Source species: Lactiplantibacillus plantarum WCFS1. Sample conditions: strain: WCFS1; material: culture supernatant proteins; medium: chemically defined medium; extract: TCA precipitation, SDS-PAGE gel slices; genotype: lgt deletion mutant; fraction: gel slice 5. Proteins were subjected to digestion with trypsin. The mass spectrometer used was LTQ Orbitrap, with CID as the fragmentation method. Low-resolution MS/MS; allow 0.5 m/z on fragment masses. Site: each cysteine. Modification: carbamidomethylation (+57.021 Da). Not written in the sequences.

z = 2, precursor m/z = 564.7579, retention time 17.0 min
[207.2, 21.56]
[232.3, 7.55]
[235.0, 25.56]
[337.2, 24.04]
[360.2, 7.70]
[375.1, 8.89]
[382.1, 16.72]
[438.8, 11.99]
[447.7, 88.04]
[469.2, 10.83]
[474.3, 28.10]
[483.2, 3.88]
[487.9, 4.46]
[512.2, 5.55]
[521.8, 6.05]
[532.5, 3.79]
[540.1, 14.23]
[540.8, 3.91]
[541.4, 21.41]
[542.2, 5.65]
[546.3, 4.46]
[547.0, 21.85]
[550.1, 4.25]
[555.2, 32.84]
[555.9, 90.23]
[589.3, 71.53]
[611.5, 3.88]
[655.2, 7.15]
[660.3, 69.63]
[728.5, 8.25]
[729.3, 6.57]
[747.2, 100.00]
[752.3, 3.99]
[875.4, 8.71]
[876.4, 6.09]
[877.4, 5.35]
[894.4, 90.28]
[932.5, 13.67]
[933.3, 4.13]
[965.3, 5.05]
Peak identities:
ion	m/z
y2 +GR	232.3
y3 +Q	360.2
y4 +N	474.3
y5 +D	589.3
y6 +A	660.3
y7 +S	747.2
y8 +F	894.4
y8²⁺	447.7
y9 +A	965.3
y9²⁺	483.2
b2 +YA	235.0
b3 +F	382.1
b4 +S	469.2
b5 +A	540.1
b6 +D	655.2
y8-H2O²⁺	438.8
b7-NH3	752.3
a2	207.2
a5	512.2
precursor-H2O²⁺	555.9
Leading candidate: YAFSADNQGR
Match confidence: 0.99
Elemental formula: C48H69N15O17; Monoisotopic mass: 1127.4996 Da; Bonds covered: 8 of 9; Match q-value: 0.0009; Protein match: Prophage P1 protein 2, mitogenic factor, cell surface lipoprotein (lp_0625, F9UL89); Position in protein: 112-121; Neutral mass: 1127.501 Da; Residues whose order the peaks leave open: G9-R10